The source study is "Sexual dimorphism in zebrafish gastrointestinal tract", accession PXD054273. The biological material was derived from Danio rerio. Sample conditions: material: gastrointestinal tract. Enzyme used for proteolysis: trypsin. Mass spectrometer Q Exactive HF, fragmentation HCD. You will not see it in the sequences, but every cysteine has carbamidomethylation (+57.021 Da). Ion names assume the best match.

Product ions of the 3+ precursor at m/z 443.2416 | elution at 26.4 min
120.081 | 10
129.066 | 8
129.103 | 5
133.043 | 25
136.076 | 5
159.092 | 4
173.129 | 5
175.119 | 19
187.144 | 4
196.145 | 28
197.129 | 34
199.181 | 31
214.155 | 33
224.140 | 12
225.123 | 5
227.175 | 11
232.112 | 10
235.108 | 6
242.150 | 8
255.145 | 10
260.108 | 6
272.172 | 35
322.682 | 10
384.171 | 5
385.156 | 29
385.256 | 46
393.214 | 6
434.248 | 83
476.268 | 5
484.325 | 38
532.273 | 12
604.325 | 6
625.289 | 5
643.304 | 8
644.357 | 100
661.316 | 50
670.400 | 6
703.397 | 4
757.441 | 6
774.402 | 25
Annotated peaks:
129.103  y1-H2O
159.092  imm W
187.144  a2
197.129  b2-H2O
385.256  y3-NH3
670.400  y6
Match: LTWDAAPGNVRK - 60%